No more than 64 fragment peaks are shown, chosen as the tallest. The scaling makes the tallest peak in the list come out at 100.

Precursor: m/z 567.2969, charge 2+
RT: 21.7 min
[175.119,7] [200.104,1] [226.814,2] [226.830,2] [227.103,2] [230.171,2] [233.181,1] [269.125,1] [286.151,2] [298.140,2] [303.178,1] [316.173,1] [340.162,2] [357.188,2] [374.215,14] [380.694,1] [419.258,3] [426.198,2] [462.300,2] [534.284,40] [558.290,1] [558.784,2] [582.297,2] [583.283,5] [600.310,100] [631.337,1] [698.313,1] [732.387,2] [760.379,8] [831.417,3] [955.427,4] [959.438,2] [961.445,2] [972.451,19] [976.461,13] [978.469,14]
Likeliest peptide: [+304.2071]-NDPEAQR
Estimated confidence: very high
PTMs: a TMTpro tag on the N-terminus
Monoisotopic mass: 1132.5797 Da
Precursor mass error: -0.4 ppm
Explained intensity: 75%
Precursor neutral mass: 1132.579 Da
Explained peaks: y1 at 175.119; int. AQ at 200.104; int. PE at 227.103; y2-NH3 at 286.151; int. PEA at 298.140; y2 at 303.178; y3-NH3 at 357.188; y3 at 374.215; b1 at 419.258; int. PEAQ at 426.198; b2 at 534.284; prec-H2O 2+ at 558.290; prec-NH3 2+ at 558.784; y5-H2O at 582.297; y5-NH3 at 583.283; y5 at 600.310; b3 at 631.337; y6-NH3 at 698.313; a4 at 732.387; b4 at 760.379; b5 at 831.417

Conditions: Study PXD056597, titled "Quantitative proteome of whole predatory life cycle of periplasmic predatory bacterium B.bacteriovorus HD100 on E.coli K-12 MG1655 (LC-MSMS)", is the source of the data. Species of origin: Bdellovibrio bacteriovorus HD100. Conditions of this sample: strain: HD100 and K-12 MG1655; material: cell pellet; genotype: wild type; medium: Ca/HEPES buffer. Digestion: trypsin. Acquisition instrument: Orbitrap Fusion Lumos.